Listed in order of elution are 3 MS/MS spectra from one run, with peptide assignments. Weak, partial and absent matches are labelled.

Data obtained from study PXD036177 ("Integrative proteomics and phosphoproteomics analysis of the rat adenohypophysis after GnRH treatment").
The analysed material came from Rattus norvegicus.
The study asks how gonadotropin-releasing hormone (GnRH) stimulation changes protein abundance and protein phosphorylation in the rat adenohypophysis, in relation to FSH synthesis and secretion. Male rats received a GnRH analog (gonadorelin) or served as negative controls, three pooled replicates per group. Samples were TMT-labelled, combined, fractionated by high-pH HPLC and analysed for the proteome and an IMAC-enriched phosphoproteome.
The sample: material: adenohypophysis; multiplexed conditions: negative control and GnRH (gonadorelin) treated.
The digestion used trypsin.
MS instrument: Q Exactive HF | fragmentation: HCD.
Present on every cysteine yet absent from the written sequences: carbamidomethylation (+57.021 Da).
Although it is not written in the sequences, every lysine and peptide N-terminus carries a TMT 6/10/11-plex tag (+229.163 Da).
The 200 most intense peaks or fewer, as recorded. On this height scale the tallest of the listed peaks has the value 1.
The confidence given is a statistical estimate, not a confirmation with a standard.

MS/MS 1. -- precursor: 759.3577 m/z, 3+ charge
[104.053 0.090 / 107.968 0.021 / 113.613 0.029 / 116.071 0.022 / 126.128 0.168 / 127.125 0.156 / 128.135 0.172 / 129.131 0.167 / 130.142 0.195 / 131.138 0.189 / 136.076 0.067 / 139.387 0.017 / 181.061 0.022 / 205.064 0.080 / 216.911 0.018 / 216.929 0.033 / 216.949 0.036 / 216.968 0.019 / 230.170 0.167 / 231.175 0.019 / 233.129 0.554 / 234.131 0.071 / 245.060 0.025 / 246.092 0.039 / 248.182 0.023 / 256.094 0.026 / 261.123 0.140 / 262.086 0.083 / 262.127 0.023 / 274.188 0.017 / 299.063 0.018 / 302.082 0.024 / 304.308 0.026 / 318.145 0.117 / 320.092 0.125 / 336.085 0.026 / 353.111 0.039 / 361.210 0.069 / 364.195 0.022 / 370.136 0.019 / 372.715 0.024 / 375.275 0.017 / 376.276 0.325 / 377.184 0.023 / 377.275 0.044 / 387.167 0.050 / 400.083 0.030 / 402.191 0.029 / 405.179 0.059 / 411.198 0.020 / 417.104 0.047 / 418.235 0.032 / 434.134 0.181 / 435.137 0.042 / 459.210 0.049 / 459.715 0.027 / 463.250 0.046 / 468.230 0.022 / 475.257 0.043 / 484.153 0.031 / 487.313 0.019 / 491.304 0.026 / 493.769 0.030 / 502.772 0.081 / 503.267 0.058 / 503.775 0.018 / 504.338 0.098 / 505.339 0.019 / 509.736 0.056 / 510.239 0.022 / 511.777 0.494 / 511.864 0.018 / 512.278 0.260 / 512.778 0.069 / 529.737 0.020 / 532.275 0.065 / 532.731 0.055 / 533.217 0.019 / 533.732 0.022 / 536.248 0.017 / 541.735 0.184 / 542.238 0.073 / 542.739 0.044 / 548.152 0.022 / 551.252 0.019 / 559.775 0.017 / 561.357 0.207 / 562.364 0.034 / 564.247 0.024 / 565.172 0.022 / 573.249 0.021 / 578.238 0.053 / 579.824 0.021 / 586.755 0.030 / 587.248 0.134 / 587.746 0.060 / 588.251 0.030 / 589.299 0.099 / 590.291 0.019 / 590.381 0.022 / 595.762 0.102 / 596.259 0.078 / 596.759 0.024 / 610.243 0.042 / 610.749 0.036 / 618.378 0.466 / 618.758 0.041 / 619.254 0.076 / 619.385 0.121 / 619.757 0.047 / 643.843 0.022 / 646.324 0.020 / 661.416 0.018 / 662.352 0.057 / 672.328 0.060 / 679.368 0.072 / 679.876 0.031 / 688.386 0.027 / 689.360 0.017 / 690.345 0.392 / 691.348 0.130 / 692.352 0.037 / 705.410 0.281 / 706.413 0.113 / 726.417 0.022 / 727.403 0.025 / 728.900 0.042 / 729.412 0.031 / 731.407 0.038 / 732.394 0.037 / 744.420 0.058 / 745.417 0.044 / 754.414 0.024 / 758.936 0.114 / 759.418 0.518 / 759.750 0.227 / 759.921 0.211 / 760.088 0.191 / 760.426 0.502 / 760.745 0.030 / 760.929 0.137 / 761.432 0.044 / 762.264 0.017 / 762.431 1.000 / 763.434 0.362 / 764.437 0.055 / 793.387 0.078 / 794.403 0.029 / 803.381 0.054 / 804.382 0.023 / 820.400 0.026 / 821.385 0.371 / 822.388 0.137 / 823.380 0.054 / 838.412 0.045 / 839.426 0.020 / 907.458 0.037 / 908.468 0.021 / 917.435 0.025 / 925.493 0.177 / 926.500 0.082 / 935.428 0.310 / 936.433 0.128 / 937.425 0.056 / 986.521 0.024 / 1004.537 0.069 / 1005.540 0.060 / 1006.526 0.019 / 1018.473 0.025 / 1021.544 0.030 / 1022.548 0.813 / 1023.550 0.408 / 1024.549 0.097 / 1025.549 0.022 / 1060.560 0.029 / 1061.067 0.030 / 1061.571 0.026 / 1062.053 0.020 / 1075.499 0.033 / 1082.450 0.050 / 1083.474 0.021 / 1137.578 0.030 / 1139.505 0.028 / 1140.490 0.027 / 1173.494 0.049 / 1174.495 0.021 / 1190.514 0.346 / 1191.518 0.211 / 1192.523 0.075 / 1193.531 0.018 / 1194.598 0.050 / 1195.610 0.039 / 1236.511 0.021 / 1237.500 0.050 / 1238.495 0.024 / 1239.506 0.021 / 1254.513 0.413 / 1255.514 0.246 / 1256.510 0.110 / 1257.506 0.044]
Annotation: 376.28 -> y1 +K, 504.34 -> y2 +Q, 561.36 -> y3 +G, 618.38 -> y4 +G, 705.41 -> y5 +S, 762.43 -> y6 +G, 925.49 -> y7 +Y, 463.25 -> y7^2+, 1022.55 -> y8 +P, 511.78 -> y8^2+, 1137.58 -> y9 +D, 1194.60 -> y10 +G, 361.21 -> b1 +M, 418.24 -> b2 +G, 475.26 -> b3 +G, 532.28 -> b4 +G, 589.30 -> b5 +G, 690.35 -> b6 +T, 821.39 -> b7 +M, 935.43 -> b8 +N, 1254.51 -> b11 +M[Oxidation]GD, 487.31 -> y2-NH3, 688.39 -> y5-NH3, 744.42 -> y6-H2O, 372.72 -> y6-H2O^2+, 1004.54 -> y8-H2O, 502.77 -> y8-H2O^2+, 503.27 -> y8-NH3^2+, 672.33 -> b6-H2O, 803.38 -> b7-H2O, 1190.51 -> b11-CH4SO, 1236.51 -> b11-H2O, 662.35 -> a6, 793.39 -> a7, 205.06 -> internal M[Oxidation]G, 233.13 -> internal PY-CO, 246.09 -> internal MN, 261.12 -> internal PY, 262.09 -> internal NM[Oxidation], 318.15 -> internal PYG, 320.09 -> internal M[Oxidation]GD, 405.18 -> internal PYGS, 434.13 -> internal NM[Oxidation]GD, 104.05 -> imm(M), 136.08 -> imm(Y), 230.17 -> intact tag, 126.13 -> reporter, 127.13 -> reporter, 128.14 -> reporter, 129.13 -> reporter, 130.14 -> reporter, 131.14 -> reporter, 231.18 -> intact tag isotope, 234.13 -> internal PY-CO isotope, 262.13 -> internal PY isotope, 377.28 -> y1 isotope, 435.14 -> internal NM[Oxidation]GD isotope, 505.34 -> y2 isotope, 512.28 -> y8^2+ isotope, 512.78 -> y8^2+ 2nd isotope, 562.36 -> y3 isotope, 619.39 -> y4 isotope, 691.35 -> b6 isotope, 692.35 -> b6 2nd isotope, 706.41 -> y5 isotope, 745.42 -> y6-H2O isotope, 763.43 -> y6 isotope, 764.44 -> y6 2nd isotope, 804.38 -> b7-H2O isotope, 822.39 -> b7 isotope, 926.50 -> y7 isotope, 936.43 -> b8 isotope, 1005.54 -> y8-H2O isotope, 1023.55 -> y8 isotope, 1024.55 -> y8 2nd isotope, 1025.55 -> y8 3rd isotope, 1191.52 -> b11-CH4SO isotope, 1192.52 -> b11-CH4SO 2nd isotope, 1193.53 -> b11-CH4SO 3rd isotope, 1195.61 -> y10 isotope, 1255.51 -> b11 isotope, 1256.51 -> b11 2nd isotope, 1257.51 -> b11 3rd isotope
Call: MGGGGTMNM[Oxidation]GDPYGSGGQK (99%)
Mass error: +3.3 ppm
Bonds covered: 18 of 18
Protein's organism: Rattus norvegicus
Neutral mass: 2275.051 Da

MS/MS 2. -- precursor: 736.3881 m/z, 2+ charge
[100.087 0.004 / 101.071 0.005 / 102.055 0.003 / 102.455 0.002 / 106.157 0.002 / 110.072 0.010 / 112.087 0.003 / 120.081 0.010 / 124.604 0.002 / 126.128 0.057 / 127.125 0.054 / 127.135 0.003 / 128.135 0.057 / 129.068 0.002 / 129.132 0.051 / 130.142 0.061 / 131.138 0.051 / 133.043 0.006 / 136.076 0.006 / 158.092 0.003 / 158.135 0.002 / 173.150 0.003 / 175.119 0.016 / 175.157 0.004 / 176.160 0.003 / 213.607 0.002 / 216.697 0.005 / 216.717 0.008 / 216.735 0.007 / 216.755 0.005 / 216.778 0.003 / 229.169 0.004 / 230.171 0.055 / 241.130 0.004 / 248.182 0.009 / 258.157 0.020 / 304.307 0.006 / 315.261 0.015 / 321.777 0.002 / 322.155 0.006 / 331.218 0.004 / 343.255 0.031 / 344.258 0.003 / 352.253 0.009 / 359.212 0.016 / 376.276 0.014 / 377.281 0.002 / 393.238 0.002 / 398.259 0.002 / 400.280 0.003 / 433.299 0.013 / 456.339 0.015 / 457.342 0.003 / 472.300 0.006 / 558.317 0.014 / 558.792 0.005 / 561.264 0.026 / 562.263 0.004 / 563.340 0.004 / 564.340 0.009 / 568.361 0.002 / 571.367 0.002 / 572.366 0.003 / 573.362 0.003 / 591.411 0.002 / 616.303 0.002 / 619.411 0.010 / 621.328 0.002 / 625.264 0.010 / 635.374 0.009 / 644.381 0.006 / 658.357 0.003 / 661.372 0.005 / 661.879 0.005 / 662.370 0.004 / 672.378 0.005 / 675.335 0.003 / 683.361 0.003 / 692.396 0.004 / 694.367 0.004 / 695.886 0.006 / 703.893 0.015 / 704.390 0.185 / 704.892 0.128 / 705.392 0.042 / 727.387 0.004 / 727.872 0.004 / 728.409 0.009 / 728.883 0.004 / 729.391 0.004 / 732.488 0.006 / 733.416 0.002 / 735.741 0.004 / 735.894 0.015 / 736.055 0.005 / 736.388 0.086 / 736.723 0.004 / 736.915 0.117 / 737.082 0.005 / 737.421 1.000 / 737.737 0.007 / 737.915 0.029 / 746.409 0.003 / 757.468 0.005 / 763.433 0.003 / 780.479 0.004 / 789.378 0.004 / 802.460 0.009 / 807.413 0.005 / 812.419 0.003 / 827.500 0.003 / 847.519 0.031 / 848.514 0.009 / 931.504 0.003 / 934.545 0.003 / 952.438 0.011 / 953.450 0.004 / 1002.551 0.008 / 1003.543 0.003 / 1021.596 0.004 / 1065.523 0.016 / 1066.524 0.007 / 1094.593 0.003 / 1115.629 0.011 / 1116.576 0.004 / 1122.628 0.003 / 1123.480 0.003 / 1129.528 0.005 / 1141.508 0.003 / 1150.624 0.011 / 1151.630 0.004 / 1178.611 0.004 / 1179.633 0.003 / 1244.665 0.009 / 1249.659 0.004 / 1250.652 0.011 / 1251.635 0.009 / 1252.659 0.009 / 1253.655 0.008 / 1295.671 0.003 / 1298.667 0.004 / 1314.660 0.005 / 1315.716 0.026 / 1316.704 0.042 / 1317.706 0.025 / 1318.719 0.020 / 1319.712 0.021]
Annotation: 175.12 -> y1 +R, 322.16 -> y2 +M[Oxidation], 625.26 -> y5 +SSE, 1129.53 -> y9, 343.26 -> b1 +I, 456.34 -> b2 +L, 619.41 -> b3 +Y, 732.49 -> b4 +L, 847.52 -> b5 +D, 934.55 -> b6 +S, 1021.60 -> b7 +S, 1150.62 -> b8 +E, 158.09 -> y1-NH3, 258.16 -> y2-CH4SO, 561.26 -> y5-CH4SO, 789.38 -> y7-CH4SO, 952.44 -> y8-CH4SO, 1065.52 -> y9-CH4SO, 315.26 -> a1, 591.41 -> a3, 1122.63 -> a8, 704.39 -> p-CH4SO^2+, 727.39 -> p-H2O^2+, 727.87 -> p-NH3^2+, 736.39 -> p^2+, 102.06 -> imm(E), 112.09 -> imm(R-NH3), 136.08 -> imm(Y), 230.17 -> intact tag, 126.13 -> reporter, 127.13 -> reporter, 127.14 -> reporter, 128.14 -> reporter, 129.13 -> reporter, 130.14 -> reporter, 131.14 -> reporter, 344.26 -> b1 isotope, 457.34 -> b2 isotope, 562.26 -> y5-CH4SO isotope, 704.89 -> p-CH4SO^2+ isotope, 705.39 -> p-CH4SO^2+ 2nd isotope, 1066.52 -> y9-CH4SO isotope, 1151.63 -> b8 isotope
Call: ILYLDSSEM[Oxidation]R (99%)
Mass error: +1.7 ppm
Bonds covered: 9 of 9
Protein's organism: Rattus norvegicus
Neutral mass: 1470.762 Da

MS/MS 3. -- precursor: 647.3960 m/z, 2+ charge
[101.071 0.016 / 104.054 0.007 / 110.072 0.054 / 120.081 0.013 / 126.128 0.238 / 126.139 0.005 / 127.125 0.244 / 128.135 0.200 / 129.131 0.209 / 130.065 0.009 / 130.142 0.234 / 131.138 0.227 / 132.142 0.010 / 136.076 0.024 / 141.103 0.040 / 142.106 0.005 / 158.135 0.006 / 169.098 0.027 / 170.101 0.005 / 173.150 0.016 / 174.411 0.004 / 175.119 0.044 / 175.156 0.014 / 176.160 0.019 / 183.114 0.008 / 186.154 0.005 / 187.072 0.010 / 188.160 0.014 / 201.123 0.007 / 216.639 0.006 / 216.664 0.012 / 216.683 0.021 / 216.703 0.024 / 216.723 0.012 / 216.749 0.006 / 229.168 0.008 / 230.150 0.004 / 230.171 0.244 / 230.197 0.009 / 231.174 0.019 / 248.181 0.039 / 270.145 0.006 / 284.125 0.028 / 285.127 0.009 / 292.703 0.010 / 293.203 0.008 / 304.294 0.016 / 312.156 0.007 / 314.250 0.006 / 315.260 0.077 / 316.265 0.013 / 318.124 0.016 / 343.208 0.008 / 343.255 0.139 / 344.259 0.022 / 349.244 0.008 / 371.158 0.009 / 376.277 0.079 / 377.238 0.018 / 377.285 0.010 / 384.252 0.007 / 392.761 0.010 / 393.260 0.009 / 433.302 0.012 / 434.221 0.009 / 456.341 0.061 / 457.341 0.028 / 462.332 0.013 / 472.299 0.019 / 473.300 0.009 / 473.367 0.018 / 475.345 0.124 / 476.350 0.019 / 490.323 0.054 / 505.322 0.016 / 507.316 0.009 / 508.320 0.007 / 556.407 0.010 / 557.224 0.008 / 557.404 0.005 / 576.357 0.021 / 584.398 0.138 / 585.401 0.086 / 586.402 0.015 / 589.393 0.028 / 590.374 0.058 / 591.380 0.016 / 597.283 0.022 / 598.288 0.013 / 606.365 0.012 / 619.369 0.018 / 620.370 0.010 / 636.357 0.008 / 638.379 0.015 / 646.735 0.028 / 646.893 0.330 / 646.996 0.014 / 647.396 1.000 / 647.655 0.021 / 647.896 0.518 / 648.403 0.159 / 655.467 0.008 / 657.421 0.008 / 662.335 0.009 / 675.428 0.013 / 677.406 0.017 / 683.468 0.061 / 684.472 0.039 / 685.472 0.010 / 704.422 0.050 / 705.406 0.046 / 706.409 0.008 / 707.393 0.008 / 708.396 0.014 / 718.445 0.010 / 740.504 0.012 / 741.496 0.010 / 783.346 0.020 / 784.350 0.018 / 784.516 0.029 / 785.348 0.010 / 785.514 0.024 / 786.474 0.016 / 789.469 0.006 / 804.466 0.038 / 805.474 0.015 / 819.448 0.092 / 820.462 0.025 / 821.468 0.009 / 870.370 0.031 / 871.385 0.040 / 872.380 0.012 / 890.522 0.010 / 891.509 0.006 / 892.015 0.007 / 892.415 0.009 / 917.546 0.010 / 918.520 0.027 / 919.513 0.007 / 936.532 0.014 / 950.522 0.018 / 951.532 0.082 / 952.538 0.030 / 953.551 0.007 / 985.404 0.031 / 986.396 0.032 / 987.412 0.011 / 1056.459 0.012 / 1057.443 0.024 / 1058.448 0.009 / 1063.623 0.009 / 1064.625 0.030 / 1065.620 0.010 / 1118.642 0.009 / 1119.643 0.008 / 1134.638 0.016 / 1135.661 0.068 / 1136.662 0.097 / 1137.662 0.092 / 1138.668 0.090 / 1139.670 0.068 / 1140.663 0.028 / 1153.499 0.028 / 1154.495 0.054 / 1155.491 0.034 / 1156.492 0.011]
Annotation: 376.28 -> y1 +K, 505.32 -> y2 +E, 576.36 -> y3 +A, 675.43 -> y4 +V, 804.47 -> y5 +E, 917.55 -> y6 +L, 377.24 -> b1 +F, 490.32 -> b2 +L, 619.37 -> b3 +E, 718.45 -> b4 +V, 789.47 -> b5 +A, 918.52 -> b6 +E, 657.42 -> y4-H2O, 349.24 -> a1, 462.33 -> a2, 890.52 -> a6, 638.38 -> p-H2O^2+, 647.40 -> p^2+, 120.08 -> imm(F), 230.17 -> intact tag, 126.13 -> reporter, 127.13 -> reporter, 128.14 -> reporter, 129.13 -> reporter, 130.14 -> reporter, 131.14 -> reporter, 132.14 -> reporter isotope, 231.17 -> intact tag isotope, 620.37 -> b3 isotope, 647.90 -> p^2+ isotope, 648.40 -> p^2+ 2nd isotope, 805.47 -> y5 isotope
Call: FLEVAEK (50%) / LFEELGK (35%)
More than one peptide fits the precursor and some of the fragments.
Neutral mass: 1292.777 Da